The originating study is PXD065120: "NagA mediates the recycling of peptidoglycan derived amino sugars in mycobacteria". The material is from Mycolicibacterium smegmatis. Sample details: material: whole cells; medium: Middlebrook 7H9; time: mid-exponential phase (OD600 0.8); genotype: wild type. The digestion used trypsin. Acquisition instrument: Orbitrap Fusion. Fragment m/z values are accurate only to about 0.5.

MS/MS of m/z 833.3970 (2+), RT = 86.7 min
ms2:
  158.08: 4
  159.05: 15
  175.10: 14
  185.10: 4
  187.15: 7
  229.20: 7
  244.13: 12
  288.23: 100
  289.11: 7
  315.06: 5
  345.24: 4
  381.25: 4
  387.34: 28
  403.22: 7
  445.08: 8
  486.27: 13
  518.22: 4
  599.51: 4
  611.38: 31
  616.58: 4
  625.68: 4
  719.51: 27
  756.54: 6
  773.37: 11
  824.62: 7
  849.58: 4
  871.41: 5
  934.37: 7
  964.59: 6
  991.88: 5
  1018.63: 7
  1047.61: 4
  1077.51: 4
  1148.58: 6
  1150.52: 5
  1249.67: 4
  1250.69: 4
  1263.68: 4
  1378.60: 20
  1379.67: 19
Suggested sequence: LDTDWFDVRDDLR (secure, 99%)
Mods: none
Theoretical neutral mass: 1664.7794 Da
Mass error: -0.0 ppm
Bonds covered: 7 of 12
Source protein: UDP-galactopyranose mutase (glf, I7GAR6)
Position in protein: 230-242
Species: Mycolicibacterium smegmatis
Order taken from the database: L1-D2, T3-D4, W5-D7, V8-R9
Peaks accounted for: y1 at 175.10; y2 at 288.23; y3 at 403.22; y4 at 518.22; y6 at 773.37; y6++ at 387.34; y9++ at 611.38; y11++ at 719.51; b2 at 229.20; b9 at 1148.58; b10 at 1263.68; b11 at 1378.60; y1-NH3 at 158.08; y6-NH3 at 756.54; y7-NH3 at 871.41; y8-NH3 at 1018.63; b4 or y7++ at 445.08; p-H2O++ at 824.62; Imm-W at 159.05; b11 13C at 1379.67